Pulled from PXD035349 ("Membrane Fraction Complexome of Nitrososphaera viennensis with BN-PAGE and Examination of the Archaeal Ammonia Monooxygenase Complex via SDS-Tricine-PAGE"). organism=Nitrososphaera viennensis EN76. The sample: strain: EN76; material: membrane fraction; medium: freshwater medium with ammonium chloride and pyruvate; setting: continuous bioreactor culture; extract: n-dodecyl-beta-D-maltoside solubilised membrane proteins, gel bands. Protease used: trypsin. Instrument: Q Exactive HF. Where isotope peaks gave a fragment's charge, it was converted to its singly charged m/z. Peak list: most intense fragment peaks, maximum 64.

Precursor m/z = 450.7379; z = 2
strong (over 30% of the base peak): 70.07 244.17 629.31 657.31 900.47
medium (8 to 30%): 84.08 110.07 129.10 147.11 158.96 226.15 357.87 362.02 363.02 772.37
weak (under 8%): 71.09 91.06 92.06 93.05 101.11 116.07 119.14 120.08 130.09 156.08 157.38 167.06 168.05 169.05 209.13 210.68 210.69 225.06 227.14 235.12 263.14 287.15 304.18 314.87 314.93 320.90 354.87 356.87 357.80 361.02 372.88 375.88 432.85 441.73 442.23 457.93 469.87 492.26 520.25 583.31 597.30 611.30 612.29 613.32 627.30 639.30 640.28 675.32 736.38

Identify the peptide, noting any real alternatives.
FRESHPK
Certainty: good

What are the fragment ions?
70.07 (P immonium); 84.08 (K-NH3 immonium); 101.11 (K immonium); 110.07 (H immonium); 120.08 (F immonium); 129.10 (y1-H2O); 130.09 (y1-NH3); 147.11 (y1); 226.15 (y2-H2O); 227.14 (y2-NH3); 235.12 (internal HP); 244.17 (y2); 287.15 (b2-NH3); 304.18 (b2); 441.73 (prec-H2O^2); 442.23 (prec-NH3^2); 492.26 (a4); 520.25 (b4); 597.30 (y5); 629.31 (a5); 639.30 (b5-H2O); 640.28 (b5-NH3); 657.31 (b5); 736.38 (y6-NH3); 900.47 (prec)

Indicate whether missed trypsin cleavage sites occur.
1, on the C-terminal side of R2.

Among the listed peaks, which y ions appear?
y1, y2 and y5.

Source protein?
Putative heme/copper-type cytochrome/quinol oxidase, subunit (NVIE_027520, A0A060HKI7), residues 68 to 74.

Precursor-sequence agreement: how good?
Theoretical m/z 450.7380; mass error -0.1 ppm.